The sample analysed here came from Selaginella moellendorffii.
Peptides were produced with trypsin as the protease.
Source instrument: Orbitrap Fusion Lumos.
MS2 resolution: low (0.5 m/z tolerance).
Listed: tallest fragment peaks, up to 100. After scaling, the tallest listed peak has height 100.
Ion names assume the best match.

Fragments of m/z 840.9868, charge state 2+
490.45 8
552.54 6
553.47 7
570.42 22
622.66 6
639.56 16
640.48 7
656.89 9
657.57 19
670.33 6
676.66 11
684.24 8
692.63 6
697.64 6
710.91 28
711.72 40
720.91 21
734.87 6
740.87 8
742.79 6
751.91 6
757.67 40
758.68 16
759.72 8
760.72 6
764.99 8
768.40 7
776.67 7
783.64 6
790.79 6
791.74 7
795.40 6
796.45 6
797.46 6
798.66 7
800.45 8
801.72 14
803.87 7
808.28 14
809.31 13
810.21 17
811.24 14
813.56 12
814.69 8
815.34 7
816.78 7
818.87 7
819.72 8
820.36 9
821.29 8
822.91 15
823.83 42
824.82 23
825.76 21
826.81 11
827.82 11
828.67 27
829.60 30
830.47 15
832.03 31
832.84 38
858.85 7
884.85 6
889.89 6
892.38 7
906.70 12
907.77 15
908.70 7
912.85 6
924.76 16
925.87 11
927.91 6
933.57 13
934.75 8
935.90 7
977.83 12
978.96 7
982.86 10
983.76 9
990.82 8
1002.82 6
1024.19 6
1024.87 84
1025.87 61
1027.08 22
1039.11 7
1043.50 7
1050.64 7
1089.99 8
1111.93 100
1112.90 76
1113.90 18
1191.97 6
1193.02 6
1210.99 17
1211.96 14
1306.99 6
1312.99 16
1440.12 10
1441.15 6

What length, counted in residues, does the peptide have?
It has 16 residues.

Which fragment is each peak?
490.45 -> y4; 552.54 -> b5-H2O; 553.47 -> b5-NH3; 570.42 -> b5; 639.56 -> b6-H2O; 657.57 -> b6; 711.72 -> y14-H2O^2+; 720.91 -> y14^2+; 757.67 -> y7; 758.68 -> y7 13C; 828.67 -> y8; 832.03 -> prec-H2O^2+; 906.70 -> b9-H2O; 907.77 -> b9-NH3; 908.70 -> b9-NH3 13C; 924.76 -> b9; 925.87 -> b9 13C; 927.91 -> y9; 1024.87 -> y10; 1025.87 -> y10 13C; 1111.93 -> y11; 1112.90 -> y11 13C; 1191.97 -> b12; 1193.02 -> b12 13C; 1210.99 -> y12; 1211.96 -> y12 13C; 1440.12 -> y14; 1441.15 -> y14 13C

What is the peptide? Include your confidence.
LQTQVSPVAPAVTTLR
Confidence: high

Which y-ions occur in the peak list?
y4, y7, y8, y9, y10, y11, y12 and y14.

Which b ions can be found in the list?
b5, b6, b9 and b12.